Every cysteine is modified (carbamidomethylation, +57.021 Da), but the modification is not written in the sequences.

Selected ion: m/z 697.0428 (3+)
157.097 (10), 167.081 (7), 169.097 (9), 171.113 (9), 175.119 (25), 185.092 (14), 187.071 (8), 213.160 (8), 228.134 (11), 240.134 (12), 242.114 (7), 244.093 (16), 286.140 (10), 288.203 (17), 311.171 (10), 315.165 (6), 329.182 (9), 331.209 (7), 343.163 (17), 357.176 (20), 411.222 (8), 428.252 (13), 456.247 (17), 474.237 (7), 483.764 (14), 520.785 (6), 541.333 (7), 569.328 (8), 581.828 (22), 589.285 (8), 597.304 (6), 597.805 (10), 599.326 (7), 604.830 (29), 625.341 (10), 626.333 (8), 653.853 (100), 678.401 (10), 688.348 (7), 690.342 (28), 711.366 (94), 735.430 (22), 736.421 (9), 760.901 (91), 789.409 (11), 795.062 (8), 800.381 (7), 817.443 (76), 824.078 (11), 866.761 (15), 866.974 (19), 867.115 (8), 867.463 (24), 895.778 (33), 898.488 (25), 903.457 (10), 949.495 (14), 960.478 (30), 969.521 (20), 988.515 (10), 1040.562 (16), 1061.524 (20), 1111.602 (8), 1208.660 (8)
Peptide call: LGGEVLVDGSPVPGGRPAAANR
Posterior probability: 99%
Other contenders: none
PTMs: none | Formula: C89H149N29O29 | Explained intensity: 61% | Backbone bonds with an ion: 13 of 21 | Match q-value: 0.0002 | Protein match: ABC transport protein, ATP-binding component (FRAAL3531, Q0RJY6) | Protein positions: 72-93 | Order taken from the database: P11-V12, P13-R16, P17-N21
Assigned peaks: internal SP-CO at 157.097, internal SP-H2O at 167.081, internal PA at 169.097, b2 at 171.113, y1 at 175.119, internal SP at 185.092, internal GE at 187.071, internal VL at 213.160, b3 at 228.134, internal PAA at 240.134, internal GSP at 242.114, internal GGE at 244.093, internal GEV at 286.140, internal VPGG at 311.171, a4 at 329.182, internal GGEV at 343.163, b4 at 357.176, a5 at 428.252, b5 at 456.247, y10++ at 483.764, a6 at 541.333, b6 at 569.328, y12++ at 581.828, y6 at 599.326, y13++ at 625.341, y14++ at 653.853, y15++ at 711.366, y16++ at 760.901, y17++ at 817.443, y18++ at 866.974, y10-NH3 at 949.495, y21++ at 988.515
Likely also present: LGYTGNVTGEDLR [z=2] - y2 at 288.203, y6 at 690.342, y7 at 789.409, y8 at 903.457, y9 at 960.478, y10 at 1061.524

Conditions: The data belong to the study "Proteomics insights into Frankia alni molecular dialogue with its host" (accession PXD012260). The sample originates from Frankia alni ACN14a. Sample conditions: strain: ACN14a. Digestion enzyme: trypsin. Spectra were acquired on Q Exactive.